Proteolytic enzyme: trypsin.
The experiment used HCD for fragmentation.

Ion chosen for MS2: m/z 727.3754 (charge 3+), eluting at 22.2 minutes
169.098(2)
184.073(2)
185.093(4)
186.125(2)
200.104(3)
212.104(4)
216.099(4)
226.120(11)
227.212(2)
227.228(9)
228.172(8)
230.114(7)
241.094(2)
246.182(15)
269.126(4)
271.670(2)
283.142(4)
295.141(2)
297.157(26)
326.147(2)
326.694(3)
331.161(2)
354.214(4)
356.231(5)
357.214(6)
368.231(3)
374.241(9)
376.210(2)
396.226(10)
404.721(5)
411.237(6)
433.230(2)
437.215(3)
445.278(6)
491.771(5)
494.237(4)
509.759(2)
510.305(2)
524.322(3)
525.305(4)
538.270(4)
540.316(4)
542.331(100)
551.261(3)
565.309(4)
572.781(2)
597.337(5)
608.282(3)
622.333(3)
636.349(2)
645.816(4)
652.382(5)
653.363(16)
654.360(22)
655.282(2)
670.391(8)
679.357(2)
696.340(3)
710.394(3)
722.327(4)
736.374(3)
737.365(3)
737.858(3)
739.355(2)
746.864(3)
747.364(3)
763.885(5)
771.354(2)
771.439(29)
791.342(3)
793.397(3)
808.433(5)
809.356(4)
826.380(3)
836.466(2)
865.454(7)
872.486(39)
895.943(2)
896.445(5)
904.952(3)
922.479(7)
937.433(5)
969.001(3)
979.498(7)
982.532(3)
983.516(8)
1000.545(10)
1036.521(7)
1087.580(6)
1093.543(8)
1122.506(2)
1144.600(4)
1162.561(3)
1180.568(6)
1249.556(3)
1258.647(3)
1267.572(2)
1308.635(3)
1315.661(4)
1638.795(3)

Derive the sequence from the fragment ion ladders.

For precursor m/z 727.3754 and charge 3+: neutral mass 2179.104 Da.

y series read C-terminus first; origin at water plus a proton (19.018):
y2 246.182: +227.164 = a gap that fits K + V (order open)
y3 374.241: +128.059 = Q
y4 445.278: +71.037 = A
y5 542.331: +97.053 = P
y6 670.391: +128.060 = Q
y7 771.439: +101.048 = T
y8 872.486: +101.047 = T
y9 1000.545: +128.059 = Q
y10 1087.580: +87.035 = S
y11 1144.600: +57.020 = G
y? 1258.647: +114.047 = a mass that would fit N, or G + G
y? 1315.661: +57.014 = G
Mass difference, last y ion to MH+: 864.45 = a stretch of undetermined residues

We read the b series from the N-terminus, starting from a proton (1.007):
b? 540.316: +539.309 = a stretch of undetermined residues
b? 597.337: +57.021 = G
b? 654.360: +57.023 = G
b? 808.433: +154.073 = a gap that fits G + P (order open)
b? 865.454: +57.021 = G
b? 922.479: +57.025 = G
b? 979.498: +57.019 = G
b? 1036.521: +57.023 = G
b? 1093.543: +57.022 = G
b? 1180.568: +87.025 = S
b? 1308.635: +128.067 = Q
b? 1638.795: +330.160 = a stretch of undetermined residues

That gives [gap 539.309]GG[gap 154.073]GGGGGSQTTQPAQ[gap 227.164]; these steps do not settle the rest.

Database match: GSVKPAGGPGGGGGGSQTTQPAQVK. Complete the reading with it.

539.309: GSVKPA, 539.307 by calculation
154.073: PG, 154.074 by calculation
227.164: VK, 227.163 by calculation
Peptide mass: 2179.098 Da (calculated).

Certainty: near certain
Identified fragments: 246.182 y2+ | 374.241 y3+ | 445.278 y4+ | 542.331 y5+ | 271.670 y5++ | 670.391 y6+ | 771.439 y7+ | 872.486 y8+ | 1000.545 y9+ | 1087.580 y10+ | 1144.600 y11+ | 1258.647 y13+ | 1315.661 y14+ | 763.885 y17++ | 904.952 y21++ | 969.001 y22++ | 679.357 y23+++ | 540.316 b6+ | 597.337 b7+ | 654.360 b8+ | 376.210 b9++ | 808.433 b10+ | 404.721 b10++ | 865.454 b11+ | 433.230 b11++ | 922.479 b12+ | 979.498 b13+ | 1036.521 b14+ | 1093.543 b15+ | 1180.568 b16+ | 1308.635 b17+ | 1638.795 b20+ | 228.172 y2-H2O+ | 356.231 y3-H2O+ | 357.214 y3-NH3+ | 525.305 y5-NH3+ | 653.363 y6-NH3+ | 982.532 y9-H2O+ | 983.516 y9-NH3+ | 491.771 y9-H2O++ | 895.943 y21-H2O++ | 896.445 y21-NH3++ | 226.120 b3-H2O+ | 354.214 b4-H2O+ | 636.349 b8-H2O+ | 509.759 b14-H2O++ | 538.270 b15-H2O++ | 1162.561 b16-H2O+ | 645.816 b17-H2O++ | 696.340 b18-H2O++ | 746.864 b19-H2O++ | 169.098 internal PA | 200.104 internal AQ | 212.104 internal GGP | 216.099 internal SQ | 230.114 internal QT | 269.126 internal GGPG | 283.142 internal PAGG | 297.157 internal QPA | 326.147 internal PGGGG | 331.161 internal QTT | 396.226 internal PAQV | 437.215 internal PAGGPG | 747.364 b19-H2O++ isotope